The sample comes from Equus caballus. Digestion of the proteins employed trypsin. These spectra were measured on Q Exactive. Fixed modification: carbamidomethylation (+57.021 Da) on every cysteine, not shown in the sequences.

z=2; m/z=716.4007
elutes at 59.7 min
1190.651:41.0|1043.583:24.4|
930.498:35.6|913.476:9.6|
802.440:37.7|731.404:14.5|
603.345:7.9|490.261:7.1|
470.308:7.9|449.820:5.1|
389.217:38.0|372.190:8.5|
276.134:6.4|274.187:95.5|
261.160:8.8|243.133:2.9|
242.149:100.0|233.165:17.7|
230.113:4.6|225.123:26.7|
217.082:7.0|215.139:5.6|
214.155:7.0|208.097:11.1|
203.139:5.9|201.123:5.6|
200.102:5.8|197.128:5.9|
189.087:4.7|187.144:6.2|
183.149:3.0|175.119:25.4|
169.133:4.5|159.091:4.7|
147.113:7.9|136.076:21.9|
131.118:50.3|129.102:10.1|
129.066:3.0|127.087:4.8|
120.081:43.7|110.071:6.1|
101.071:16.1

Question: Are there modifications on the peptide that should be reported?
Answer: No.

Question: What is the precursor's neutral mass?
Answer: It comes to 1430.787 Da, via (m/z − 1.00728) × 2.

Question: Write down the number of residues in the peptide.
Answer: Length: 12 residues.

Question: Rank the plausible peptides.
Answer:
1) LQFLQAQLTDVR, 0.99

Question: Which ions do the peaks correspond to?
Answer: y1 = 175.119, y2 = 274.187, y4 = 490.261, y5 = 603.345, y6 = 731.404, y7 = 802.440, y8 = 930.498, y10 = 1190.651, b2 = 242.149, b3 = 389.217, b9 = 1043.583, y8-NH3 = 913.476, b2-NH3 = 225.123, b3-NH3 = 372.190, a2 = 214.155, LT-CO internal = 187.144, TD-CO internal = 189.087, LT-H2O internal = 197.128, QA internal = 200.102, LT internal = 215.139, TD internal = 217.082, FL-CO internal = 233.165, FL internal = 261.160, QF internal = 276.134, imm Q = 101.071, imm F = 120.081

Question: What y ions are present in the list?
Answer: y1, y2, y4, y5, y6, y7, y8 and y10.

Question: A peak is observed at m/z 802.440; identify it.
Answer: m/z 802.440 corresponds to y7, i.e. the last 7 residues (AQLTDVR), charge 1+.

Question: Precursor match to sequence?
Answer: Taking 716.4014 as the calculated m/z, the error equals -0.9 ppm.